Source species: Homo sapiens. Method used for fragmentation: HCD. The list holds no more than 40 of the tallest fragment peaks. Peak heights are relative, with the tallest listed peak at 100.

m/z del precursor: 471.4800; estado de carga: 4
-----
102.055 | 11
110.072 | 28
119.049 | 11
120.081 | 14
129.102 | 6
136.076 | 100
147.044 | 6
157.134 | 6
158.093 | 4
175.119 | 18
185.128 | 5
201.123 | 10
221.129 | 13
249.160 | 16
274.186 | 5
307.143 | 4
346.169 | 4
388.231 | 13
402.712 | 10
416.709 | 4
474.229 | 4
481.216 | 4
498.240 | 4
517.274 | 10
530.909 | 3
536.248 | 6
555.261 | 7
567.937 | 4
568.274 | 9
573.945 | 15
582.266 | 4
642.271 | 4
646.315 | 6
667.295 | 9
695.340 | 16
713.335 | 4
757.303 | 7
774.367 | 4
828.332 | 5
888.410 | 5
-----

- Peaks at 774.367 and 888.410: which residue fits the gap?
  The spacing of 114.043 matches asparagine (N), whose residue mass is 114.043.

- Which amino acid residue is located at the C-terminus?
  Arginine (R).

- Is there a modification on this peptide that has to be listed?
  No reportable modification.

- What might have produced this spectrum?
  YLDRYFHNQEENVR
Match probability: 99%

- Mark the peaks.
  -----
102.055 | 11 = immonium E
110.072 | 28 = immonium H
119.049 | 11 = unknown
120.081 | 14 = immonium F
129.102 | 6 = unknown
136.076 | 100 = immonium Y
147.044 | 6 = unknown
157.134 | 6 = unknown
158.093 | 4 = y1-NH3
175.119 | 18 = y1
185.128 | 5 = unknown
201.123 | 10 = unknown
221.129 | 13 = unknown
249.160 | 16 = a2
274.186 | 5 = y2
307.143 | 4 = unknown
346.169 | 4 = unknown
388.231 | 13 = y3
402.712 | 10 = unknown
416.709 | 4 = unknown
474.229 | 4 = unknown
481.216 | 4 = unknown
498.240 | 4 = b7++
517.274 | 10 = y4
530.909 | 3 = unknown
536.248 | 6 = y12+++
555.261 | 7 = b8++
567.937 | 4 = unknown
568.274 | 9 = unknown
573.945 | 15 = y13+++
582.266 | 4 = internal DRYF
642.271 | 4 = unknown
646.315 | 6 = y5
667.295 | 9 = unknown
695.340 | 16 = unknown
713.335 | 4 = unknown
757.303 | 7 = unknown
774.367 | 4 = y6
828.332 | 5 = unknown
888.410 | 5 = y7
-----

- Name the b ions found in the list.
  b7 and b8.

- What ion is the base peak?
  m/z 136.076 represents immonium Y, namely the immonium ion of tyrosine.

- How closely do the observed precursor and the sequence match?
  m/z calculated: 471.4762. Resulting error: +8.0 ppm.